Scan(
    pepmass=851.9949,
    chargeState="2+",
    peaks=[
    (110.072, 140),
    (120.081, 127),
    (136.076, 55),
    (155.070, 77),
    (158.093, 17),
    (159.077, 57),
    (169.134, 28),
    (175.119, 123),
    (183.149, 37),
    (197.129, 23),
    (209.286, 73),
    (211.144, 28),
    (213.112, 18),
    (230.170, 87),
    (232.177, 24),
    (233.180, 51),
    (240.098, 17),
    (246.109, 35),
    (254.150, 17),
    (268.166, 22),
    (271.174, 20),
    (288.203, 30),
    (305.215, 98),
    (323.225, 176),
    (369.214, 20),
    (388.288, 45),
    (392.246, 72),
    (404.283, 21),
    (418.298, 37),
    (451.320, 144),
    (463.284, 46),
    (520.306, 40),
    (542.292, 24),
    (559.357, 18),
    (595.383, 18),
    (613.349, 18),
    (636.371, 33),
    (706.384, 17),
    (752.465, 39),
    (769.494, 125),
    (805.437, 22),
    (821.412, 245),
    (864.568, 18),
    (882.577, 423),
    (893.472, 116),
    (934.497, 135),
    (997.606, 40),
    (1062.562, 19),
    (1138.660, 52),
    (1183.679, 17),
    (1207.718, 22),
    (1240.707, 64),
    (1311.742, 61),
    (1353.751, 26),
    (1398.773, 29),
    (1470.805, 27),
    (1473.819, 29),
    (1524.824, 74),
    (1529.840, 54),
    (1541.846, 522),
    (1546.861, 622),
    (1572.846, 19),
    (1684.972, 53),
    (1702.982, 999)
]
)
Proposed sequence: (tmtpro)-SAGWN(deam)IPIGTLLR, probability 99%
PTMs: a TMTpro tag on the N-terminus and deamidation on N5
Intensity explained: 47%
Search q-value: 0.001
Assigned peaks: 1702.982 is precursor; 882.577 is y8; 821.412 is b5; 934.497 is b6; 769.494 is y7; 175.119 is y1; 305.215 is intact tag; 392.246 is b1; 1240.707 is y11; 1311.742 is y12; 463.284 is b2; 997.606 is y9; 520.306 is b3; 752.465 is y7-NH3; 288.203 is y2; 268.166 is internal-PIG; 369.214 is internal-PIGT; 271.174 is y2-NH3; 559.357 is y5; 864.568 is y8-H2O; 595.383 is internal-PIGTLL; 158.093 is y1-NH3; 1183.679 is y10; 706.384 is b4

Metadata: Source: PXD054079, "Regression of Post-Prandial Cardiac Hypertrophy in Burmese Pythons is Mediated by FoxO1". Source organism: Python bivittatus. Sample conditions: material: heart ventricle tissue; mixed: pooled feeding timepoints (TMT multiplex). Proteolysis: trypsin. Instrument of acquisition: Q Exactive HF-X. Multiply charged fragments may be listed at their singly charged m/z, since the data were charge-deconvoluted.